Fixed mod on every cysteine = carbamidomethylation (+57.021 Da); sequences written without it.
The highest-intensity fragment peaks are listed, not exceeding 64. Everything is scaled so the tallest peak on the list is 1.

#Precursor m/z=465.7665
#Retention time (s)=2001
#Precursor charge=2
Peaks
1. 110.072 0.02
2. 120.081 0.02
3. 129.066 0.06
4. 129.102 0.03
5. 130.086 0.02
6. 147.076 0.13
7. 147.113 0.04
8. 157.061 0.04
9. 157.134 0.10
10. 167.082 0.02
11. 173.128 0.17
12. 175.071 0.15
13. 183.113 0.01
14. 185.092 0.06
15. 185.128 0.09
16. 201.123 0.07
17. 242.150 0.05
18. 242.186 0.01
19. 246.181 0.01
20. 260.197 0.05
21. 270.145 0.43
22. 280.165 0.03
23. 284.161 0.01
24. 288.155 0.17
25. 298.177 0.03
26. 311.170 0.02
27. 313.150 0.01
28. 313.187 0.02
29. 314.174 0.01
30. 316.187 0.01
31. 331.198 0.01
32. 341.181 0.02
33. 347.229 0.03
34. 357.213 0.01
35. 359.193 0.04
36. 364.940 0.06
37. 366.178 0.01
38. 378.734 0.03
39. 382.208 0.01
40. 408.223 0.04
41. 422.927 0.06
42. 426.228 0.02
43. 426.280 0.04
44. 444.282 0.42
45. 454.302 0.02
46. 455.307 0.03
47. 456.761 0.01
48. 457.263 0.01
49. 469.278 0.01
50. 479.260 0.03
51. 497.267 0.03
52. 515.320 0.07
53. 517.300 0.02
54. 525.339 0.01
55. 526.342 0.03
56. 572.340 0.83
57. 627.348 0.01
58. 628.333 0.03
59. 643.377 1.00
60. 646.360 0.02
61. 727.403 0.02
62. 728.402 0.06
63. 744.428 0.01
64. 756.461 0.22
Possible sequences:
1. SSLAGAPSLK (99%)
PTMs: none
Molecular formula: C40H71N11O14
Mass error: +0.3 ppm
Backbone bonds with an ion: 8 of 9
Protein match: Centrosomal protein 43 (CEP43, O95684)
Protein's organism: Homo sapiens
Order taken from the database: none
Marked peaks:
129.07: internal AG
129.10: y1-H2O
130.09: y1-NH3
147.08: a2
147.11: y1
157.06: b2-H2O
157.13: internal LA-CO
167.08: internal PS-H2O
173.13: internal SL-CO
175.07: b2
183.11: internal SL-H2O
185.09: internal PS
185.13: internal LA
201.12: internal SL
242.15: internal LAG
242.19: y2-H2O
260.20: y2
270.15: b3-H2O
280.17: internal PSL-H2O
288.16: b3
298.18: internal PSL
313.15: internal GAPS
313.19: y7-H2O^2+
331.20: a4
341.18: b4-H2O
347.23: y3
359.19: b4
378.73: y8^2+
444.28: y4
456.76: parent-H2O^2+
457.26: parent-H2O^2+ iso1
515.32: y5
572.34: y6
643.38: y7
756.46: y8

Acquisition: The origin of the sample is Homo sapiens. The experiment used HCD for fragmentation.